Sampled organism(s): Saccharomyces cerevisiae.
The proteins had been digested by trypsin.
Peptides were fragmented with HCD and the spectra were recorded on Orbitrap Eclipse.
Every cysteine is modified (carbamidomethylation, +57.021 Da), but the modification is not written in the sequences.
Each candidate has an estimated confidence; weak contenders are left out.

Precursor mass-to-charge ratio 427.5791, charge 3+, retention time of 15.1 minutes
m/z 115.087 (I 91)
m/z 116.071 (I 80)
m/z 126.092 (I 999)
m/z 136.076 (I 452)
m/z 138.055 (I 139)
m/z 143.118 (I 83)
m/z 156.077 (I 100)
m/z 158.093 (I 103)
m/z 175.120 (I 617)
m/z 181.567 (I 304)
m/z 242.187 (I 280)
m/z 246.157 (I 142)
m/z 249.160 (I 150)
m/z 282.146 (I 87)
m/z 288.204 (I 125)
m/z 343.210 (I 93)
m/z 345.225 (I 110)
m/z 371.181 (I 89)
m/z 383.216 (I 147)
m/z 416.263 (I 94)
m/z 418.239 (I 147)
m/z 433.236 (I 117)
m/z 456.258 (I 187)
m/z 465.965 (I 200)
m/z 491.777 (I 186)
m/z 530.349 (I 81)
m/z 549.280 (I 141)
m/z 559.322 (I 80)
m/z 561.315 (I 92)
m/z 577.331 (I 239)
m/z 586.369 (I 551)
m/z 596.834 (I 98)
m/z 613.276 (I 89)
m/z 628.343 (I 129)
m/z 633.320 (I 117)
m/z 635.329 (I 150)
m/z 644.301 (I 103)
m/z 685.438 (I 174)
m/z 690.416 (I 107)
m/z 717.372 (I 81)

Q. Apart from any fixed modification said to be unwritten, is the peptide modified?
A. Yes, as follows: acetylation on K9.

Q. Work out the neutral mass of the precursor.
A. Neutral mass = 3 × (m/z − 1.00728) = 1279.715 Da.

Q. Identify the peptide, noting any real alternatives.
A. AARPTRPDK[Acetyl]AR 0.99

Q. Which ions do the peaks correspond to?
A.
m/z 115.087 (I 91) a2
m/z 116.071 (I 80) none
m/z 126.092 (I 999) imm K(ac)-NH3
m/z 136.076 (I 452) none
m/z 138.055 (I 139) none
m/z 143.118 (I 83) imm K(ac)
m/z 156.077 (I 100) none
m/z 158.093 (I 103) y1-NH3
m/z 175.120 (I 617) y1
m/z 181.567 (I 304) none
m/z 242.187 (I 280) none
m/z 246.157 (I 142) y2
m/z 249.160 (I 150) none
m/z 282.146 (I 87) none
m/z 288.204 (I 125) none
m/z 343.210 (I 93) none
m/z 345.225 (I 110) none
m/z 371.181 (I 89) none
m/z 383.216 (I 147) none
m/z 416.263 (I 94) y3
m/z 418.239 (I 147) none
m/z 433.236 (I 117) b8²⁺
m/z 456.258 (I 187) none
m/z 465.965 (I 200) none
m/z 491.777 (I 186) y8²⁺
m/z 530.349 (I 81) none
m/z 549.280 (I 141) none
m/z 559.322 (I 80) none
m/z 561.315 (I 92) y9-NH3²⁺
m/z 577.331 (I 239) none
m/z 586.369 (I 551) none
m/z 596.834 (I 98) y10-NH3²⁺
m/z 613.276 (I 89) none
m/z 628.343 (I 129) y5
m/z 633.320 (I 117) none
m/z 635.329 (I 150) none
m/z 644.301 (I 103) none
m/z 685.438 (I 174) none
m/z 690.416 (I 107) none
m/z 717.372 (I 81) none

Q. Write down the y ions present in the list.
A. y1, y2, y3, y5 and y8.

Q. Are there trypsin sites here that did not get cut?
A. Zero missed sites.

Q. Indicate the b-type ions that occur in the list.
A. b8.

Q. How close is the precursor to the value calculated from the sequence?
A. m/z calculated: 427.5776. Resulting error: +3.6 ppm.